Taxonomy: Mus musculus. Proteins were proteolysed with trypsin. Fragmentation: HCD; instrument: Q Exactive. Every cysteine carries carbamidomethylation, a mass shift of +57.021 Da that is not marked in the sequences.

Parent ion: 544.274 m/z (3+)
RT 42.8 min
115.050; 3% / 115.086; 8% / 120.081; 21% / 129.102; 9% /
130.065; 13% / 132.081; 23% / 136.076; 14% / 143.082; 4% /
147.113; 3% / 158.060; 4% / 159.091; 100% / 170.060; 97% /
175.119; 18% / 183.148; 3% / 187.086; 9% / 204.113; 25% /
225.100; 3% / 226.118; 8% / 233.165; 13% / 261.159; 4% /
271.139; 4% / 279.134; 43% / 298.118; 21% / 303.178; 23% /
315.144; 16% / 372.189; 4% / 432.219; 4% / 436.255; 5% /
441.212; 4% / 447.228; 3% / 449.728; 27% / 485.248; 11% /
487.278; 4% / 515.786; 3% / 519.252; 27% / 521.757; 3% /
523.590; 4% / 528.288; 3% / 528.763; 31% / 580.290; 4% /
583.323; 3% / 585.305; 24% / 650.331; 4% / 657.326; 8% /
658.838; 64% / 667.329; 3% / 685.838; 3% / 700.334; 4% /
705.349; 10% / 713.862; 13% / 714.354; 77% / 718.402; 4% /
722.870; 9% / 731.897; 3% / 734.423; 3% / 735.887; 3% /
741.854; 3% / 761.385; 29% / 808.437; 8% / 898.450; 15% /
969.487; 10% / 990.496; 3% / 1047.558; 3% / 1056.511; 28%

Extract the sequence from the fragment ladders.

Neutral mass 1629.800 Da (precursor m/z 544.274, 3+).

For the y series, read from the C-terminus and start from water plus a proton (19.018):
y1 175.119: +156.101 = R
y2 303.178: +128.059 = Q
y3 432.219: +129.041 = E
y4 519.252: +87.033 = S
y? 761.385: +242.133 = a gap, perhaps E + L/I, or K + N
y? 898.450: +137.065 = H
y? 969.487: +71.037 = A
y? 1056.511: +87.024 = S
Beyond the last y ion, up to the whole peptide (MH+): 574.30 = a stretch of undetermined residues

These steps get as far as <574.30>SAH<242.133>SEQR, leaving the gaps open.

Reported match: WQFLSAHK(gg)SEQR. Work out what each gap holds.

574.30: WQFL, 574.290 by calculation
242.133: K(gg), 242.138 by calculation
Total: 1629.801 Da calculated, 1629.800 Da from the precursor.

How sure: 99%
Labelled peaks: 120.081 [Imm-F], 159.091 [Imm-W], 175.119 [y1], 233.165 [internal-FL-CO], 261.159 [internal-FL], 298.118 [b2-NH3], 303.178 [y2], 315.144 [b2], 372.189 [y5-H2O^2+], 432.219 [y3], 441.212 [y6-NH3^2+], 449.728 [y6^2+], 485.248 [y7^2+], 519.252 [y4], 528.763 [y8^2+], 585.305 [y9^2+], 650.331 [y10-NH3^2+], 658.838 [y10^2+], 713.862 [y11-H2O^2+], 714.354 [y11-NH3^2+], 722.870 [y11^2+], 761.385 [y5], 898.450 [y6], 969.487 [y7], 1056.511 [y8]